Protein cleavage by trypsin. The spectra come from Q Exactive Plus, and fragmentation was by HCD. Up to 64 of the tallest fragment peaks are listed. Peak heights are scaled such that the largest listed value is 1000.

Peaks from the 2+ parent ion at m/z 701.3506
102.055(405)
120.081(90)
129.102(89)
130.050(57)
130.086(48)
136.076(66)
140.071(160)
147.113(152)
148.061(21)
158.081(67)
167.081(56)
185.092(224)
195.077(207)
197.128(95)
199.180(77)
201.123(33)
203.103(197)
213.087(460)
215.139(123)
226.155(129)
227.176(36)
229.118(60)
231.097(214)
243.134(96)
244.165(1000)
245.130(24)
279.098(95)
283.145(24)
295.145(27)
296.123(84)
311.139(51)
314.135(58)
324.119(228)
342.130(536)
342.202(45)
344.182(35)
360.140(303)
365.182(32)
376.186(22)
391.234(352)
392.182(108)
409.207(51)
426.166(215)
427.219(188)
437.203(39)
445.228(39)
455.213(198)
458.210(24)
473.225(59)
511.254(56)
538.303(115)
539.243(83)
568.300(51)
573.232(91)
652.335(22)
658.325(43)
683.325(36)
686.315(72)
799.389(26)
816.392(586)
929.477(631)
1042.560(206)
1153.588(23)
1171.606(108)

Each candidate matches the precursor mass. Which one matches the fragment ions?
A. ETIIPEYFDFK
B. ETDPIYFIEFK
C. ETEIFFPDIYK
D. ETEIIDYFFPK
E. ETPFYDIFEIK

Which one? D, ETEIIDYFFPK. The b and y ion matches total 6 for A, 3 for B, 7 for C, 11 for D and 3 for E.

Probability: 99%
Identified fragments: 147.113 = y1 | 244.165 = y2 | 391.234 = y3 | 538.303 = y4 | 816.392 = y6 | 929.477 = y7 | 1042.560 = y8 | 1171.606 = y9 | 231.097 = b2 | 360.140 = b3 | 473.225 = b4 | 129.102 = y1-H2O | 130.086 = y1-NH3 | 226.155 = y2-H2O | 1153.588 = y9-H2O | 213.087 = b2-H2O | 342.130 = b3-H2O | 455.213 = b4-H2O | 568.300 = b5-H2O | 683.325 = b6-H2O | 102.055 = a1 | 203.103 = a2 | 445.228 = a4 | 199.180 = int(II-CO) | 201.123 = int(ID-CO) | 215.139 = int(EI-CO) | 227.176 = int(II) | 229.118 = int(ID) | 243.134 = int(EI) | 245.130 = int(FP) | 279.098 = int(DY) | 283.145 = int(YF-CO) | 295.145 = int(FF) | 311.139 = int(YF) | 342.202 = int(IID) | 344.182 = int(TEI) | 392.182 = int(IDY) | 426.166 = int(DYF) | 458.210 = int(YFF) | 573.232 = int(DYFF) | 120.081 = imm. F | 136.076 = imm. Y